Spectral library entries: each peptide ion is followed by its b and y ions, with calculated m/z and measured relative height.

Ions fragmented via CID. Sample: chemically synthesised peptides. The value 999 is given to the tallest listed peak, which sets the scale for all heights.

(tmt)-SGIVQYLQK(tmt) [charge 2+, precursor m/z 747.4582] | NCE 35
317.202 150 b1
374.224 320 b2
376.276 430 y1
487.308 969 b3
504.334 460 y2
586.376 619 b4
617.418 559 y3
714.435 759 b5
780.482 679 y4
877.498 589 b6
908.540 729 y5
990.582 500 b7
1007.609 999 y6
1118.641 430 b8
1120.693 110 y7
1177.714 320 y8

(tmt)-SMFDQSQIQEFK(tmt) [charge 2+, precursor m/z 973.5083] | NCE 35
317.202 40 b1
376.276 170 y1
448.243 80 b2
523.344 250 y2
595.311 80 b3
652.387 140 y3
710.338 999 b4
780.445 240 y4
815.411 10 y11^2
838.397 170 b5
893.529 180 y5
925.429 130 b6
1021.588 90 y6
1053.487 200 b7
1108.620 200 y7
1166.571 240 b8
1236.679 639 y8
1294.630 130 b9
1351.706 160 y9
1423.672 200 b10
1498.774 110 y10
1570.741 130 b11
1629.814 50 y11

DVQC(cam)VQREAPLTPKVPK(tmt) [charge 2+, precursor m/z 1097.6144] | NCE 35
343.161 80 b3
376.276 170 y1
473.328 140 y2
508.235 10 b8^2
554.868 50 y8^2
572.397 60 y3
590.387 30 y9^2
592.280 10 b10^2
602.260 40 b5
648.822 50 b11^2
654.908 40 y10^2
699.346 70 b12^2
700.492 50 y4
730.319 60 b6
732.959 60 y11^2
747.872 80 b13^2
797.545 50 y5
811.920 50 b14^2
846.522 50 y13^2
861.454 50 b15^2
886.420 40 b7
898.592 50 y6
909.980 999 b16^2
926.537 70 y14^2
990.567 80 y15^2
1011.676 90 y7
1015.463 190 b8
1040.101 250 y16^2
1086.500 10 b9
1108.729 20 y8
1179.766 20 y9
1183.552 60 b10
1296.636 20 b11
1397.684 20 b12
1464.910 40 y11
1494.737 10 b13
1622.832 40 b14
1721.900 40 b15
1818.953 30 b16
1852.068 30 y14

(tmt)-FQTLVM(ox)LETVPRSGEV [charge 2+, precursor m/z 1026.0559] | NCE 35
505.297 200 b2
606.345 400 b3
644.336 999 y6
719.429 599 b4
743.405 200 y7
818.497 799 b5
837.940 400 y15^2
844.452 799 y8
967.516 999 b15^2
973.495 400 y9
1086.579 200 y10
1207.659 200 b8
1233.614 200 y11

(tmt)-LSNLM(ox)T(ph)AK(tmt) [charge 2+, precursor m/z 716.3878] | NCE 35
343.254 100 b1
376.276 350 y1
430.286 60 b2
444.727 20 y5^2
447.313 999 y2
501.748 30 y6^2
544.329 110 b3
545.264 60 y7^2
628.327 30 y3
657.413 140 b4
775.362 30 y4
804.449 80 b5
888.446 460 y5
985.463 20 b6
1002.489 30 y6
1056.500 30 b7
1089.521 70 y7

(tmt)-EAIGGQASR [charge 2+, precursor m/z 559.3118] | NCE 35
175.119 200 y1
231.127 20 y4^2
259.638 20 y5^2
262.151 40 y2
333.188 60 y3
359.213 629 b1
380.209 10 y8^2
430.250 659 b2
461.247 40 y4
518.268 150 y5
543.334 949 b3
575.290 579 y6
600.355 310 b4
657.377 230 b5
688.374 460 y7
759.411 999 y8
785.435 609 b6
856.473 480 b7
943.505 470 b8